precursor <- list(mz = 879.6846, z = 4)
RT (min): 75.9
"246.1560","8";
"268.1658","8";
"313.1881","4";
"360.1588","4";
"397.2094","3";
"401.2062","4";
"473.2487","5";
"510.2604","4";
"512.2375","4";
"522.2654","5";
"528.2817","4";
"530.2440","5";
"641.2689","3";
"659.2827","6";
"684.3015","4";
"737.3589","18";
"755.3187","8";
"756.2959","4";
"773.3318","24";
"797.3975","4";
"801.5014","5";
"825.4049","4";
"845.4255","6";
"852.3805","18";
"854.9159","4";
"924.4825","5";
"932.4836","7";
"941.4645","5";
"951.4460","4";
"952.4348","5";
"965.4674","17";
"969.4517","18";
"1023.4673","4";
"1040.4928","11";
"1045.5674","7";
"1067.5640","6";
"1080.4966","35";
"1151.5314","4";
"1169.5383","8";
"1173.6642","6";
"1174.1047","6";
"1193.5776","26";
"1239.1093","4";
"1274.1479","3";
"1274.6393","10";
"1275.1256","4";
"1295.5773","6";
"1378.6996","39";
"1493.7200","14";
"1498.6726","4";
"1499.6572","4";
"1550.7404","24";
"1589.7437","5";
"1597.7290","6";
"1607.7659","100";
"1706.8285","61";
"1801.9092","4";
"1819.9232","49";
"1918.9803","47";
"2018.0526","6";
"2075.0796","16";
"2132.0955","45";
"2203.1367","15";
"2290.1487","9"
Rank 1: ATIDEENPVAEGSAGGVVIVGGN(deam)GKIDIDNTFEAR [favoured, 80%]
Peak assignments: 246.1560: y2, 268.1658: b3-H2O, 313.1881: internal GGVV, 397.2094: internal PVAE, 401.2062: b4, 512.2375: b5-H2O, 522.2654: y4, 530.2440: b5, 641.2689: b6-H2O, 659.2827: b6, 737.3589: y6, 755.3187: b7-H2O, 756.2959: b7-NH3, 773.3318: b7, 852.3805: y7, 951.4460: b9-H2O, 952.4348: b9-NH3, 965.4674: y8, 969.4517: b9, 1023.4673: b10-NH3, 1040.4928: b10, 1080.4966: y9, 1151.5314: b11-H2O, 1169.5383: b11, 1174.1047: y24 2+, 1193.5776: y10, 1274.1479: y26 2+, 1295.5773: b13-H2O, 1378.6996: y12, 1493.7200: y13, 1498.6726: b16, 1550.7404: y14, 1589.7437: y15-H2O, 1597.7290: b17, 1607.7659: y15, 1706.8285: y16, 1801.9092: y17-H2O, 1819.9232: y17, 1918.9803: y18, 2018.0526: y19, 2075.0796: y20, 2132.0955: y21, 2203.1367: y22, 2290.1487: y23

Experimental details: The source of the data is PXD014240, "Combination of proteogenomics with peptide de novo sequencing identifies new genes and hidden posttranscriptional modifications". Sample origin: Sordaria macrospora. Experimental condition: strain: R19027 (wild type); genotype: wild type; genome: PRJNA391581; material: mycelium; time: 7 days; medium: BMM liquid medium; method: trypsin digestion, pH 8. Peptides were generated by digestion with trypsin.